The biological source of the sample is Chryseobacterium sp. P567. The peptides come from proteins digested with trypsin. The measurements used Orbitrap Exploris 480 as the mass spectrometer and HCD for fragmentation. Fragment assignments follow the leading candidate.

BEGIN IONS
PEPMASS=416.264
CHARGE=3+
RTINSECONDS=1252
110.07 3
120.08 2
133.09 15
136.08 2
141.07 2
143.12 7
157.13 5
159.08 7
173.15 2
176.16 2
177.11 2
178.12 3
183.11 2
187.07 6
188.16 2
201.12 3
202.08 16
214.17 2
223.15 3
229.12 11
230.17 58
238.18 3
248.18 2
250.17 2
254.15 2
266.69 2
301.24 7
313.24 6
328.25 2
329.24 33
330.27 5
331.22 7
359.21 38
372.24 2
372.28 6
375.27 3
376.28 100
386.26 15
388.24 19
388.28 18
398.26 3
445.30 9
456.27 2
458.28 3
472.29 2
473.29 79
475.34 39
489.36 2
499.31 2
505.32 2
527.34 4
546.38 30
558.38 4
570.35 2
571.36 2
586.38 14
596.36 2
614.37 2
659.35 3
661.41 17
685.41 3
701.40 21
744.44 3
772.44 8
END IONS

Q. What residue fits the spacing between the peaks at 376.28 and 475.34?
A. The gap is 99.06, which matches valine (V), residue mass 99.07.

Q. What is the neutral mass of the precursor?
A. Using (m/z − 1.00728) × 3, the mass is 1245.770 Da.

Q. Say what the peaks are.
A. y1 at 376.28 | y2 at 475.34 | y2++ at 238.18 | y3 at 546.38 | y4 at 661.41 | b2 at 473.29 | b3 at 586.38 | b4 at 701.40 | b5 at 772.44 | b2-NH3 at 456.27 | a2 at 445.30 | a3 at 558.38 | a5 at 744.44 | internal DA-CO at 159.08 | internal DA at 187.07 | internal LD-CO at 201.12 | internal LD at 229.12 | tag ion at 230.17

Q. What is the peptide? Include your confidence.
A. DK(+229.16)LDAVK(+229.16), high

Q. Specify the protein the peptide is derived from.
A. Uncharacterized protein (EG352_10865, A0A1Z3W414, Chryseobacterium indologenes), residues 54 to 60; number of other genes with the same peptide: 2.

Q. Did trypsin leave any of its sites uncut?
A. Missed cleavage count: 1; located after K2.